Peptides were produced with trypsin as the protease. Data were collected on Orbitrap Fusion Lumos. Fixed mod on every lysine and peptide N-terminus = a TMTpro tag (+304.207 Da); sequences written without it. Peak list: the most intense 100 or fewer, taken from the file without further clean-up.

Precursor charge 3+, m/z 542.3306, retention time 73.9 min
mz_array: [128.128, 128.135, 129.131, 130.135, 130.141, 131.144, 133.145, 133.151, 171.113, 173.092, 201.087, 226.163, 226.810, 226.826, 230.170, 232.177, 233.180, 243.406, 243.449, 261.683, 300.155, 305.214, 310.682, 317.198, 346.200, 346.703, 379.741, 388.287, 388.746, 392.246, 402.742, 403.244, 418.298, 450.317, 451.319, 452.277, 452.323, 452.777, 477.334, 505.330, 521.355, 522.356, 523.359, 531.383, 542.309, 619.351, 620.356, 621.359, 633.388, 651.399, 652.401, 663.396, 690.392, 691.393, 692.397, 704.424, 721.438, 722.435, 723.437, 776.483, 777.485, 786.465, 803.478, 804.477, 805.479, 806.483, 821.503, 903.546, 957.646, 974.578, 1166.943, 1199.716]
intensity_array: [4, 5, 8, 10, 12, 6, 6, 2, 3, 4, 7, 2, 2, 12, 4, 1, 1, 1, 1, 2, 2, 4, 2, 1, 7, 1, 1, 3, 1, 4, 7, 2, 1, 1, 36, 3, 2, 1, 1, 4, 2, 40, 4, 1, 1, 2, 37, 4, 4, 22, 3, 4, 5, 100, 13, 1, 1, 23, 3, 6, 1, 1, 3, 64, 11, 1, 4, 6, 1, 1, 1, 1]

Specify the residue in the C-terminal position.
Lysine, written K.

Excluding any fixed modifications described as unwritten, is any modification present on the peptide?
No.

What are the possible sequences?
SIDAIVAEAK - 99%

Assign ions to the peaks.
128.128 (reporter ion) | 128.135 (reporter ion) | 129.131 (reporter ion) | 130.135 (reporter ion) | 130.141 (reporter ion) | 131.144 (reporter ion) | 133.145 (reporter ion) | 133.151 (reporter ion) | 171.113 (int VA) | 173.092 (int AE-CO) | 201.087 (int AE) | 226.163 (y(1)++) | 261.683 (y(2)++) | 300.155 (int IDA) | 305.214 (intact tag) | 317.198 (y(3)-H2O++) | 392.246 (b(1)) | 402.742 (y(5)-NH3++) | 403.244 (y(5)-NH3++ 13C) | 451.319 (y(1)) | 452.323 (y(1) 13C) | 477.334 (a(2)) | 505.330 (b(2)) | 522.356 (y(2)) | 523.359 (y(2) 13C) | 620.356 (b(3)) | 621.359 (b(3) 13C) | 633.388 (y(3)-H2O) | 651.399 (y(3)) | 652.401 (y(3) 13C) | 663.396 (a(4)) | 691.393 (b(4)) | 692.397 (b(4) 13C) | 704.424 (y(4)-H2O) | 722.435 (y(4)) | 723.437 (y(4) 13C) | 776.483 (a(5)) | 777.485 (a(5) 13C) | 786.465 (b(5)-H2O) | 804.477 (b(5)) | 805.479 (b(5) 13C) | 806.483 (b(5) 13C2) | 821.503 (y(5)) | 903.546 (b(6)) | 974.578 (b(7))

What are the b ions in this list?
b1, b2, b3, b4, b5, b6 and b7.

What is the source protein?
Ribosomal protein uS12 methylthiotransferase RimO (rimO, Q6MGT1), residues 183 to 192.

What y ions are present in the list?
y1, y2, y3, y4 and y5.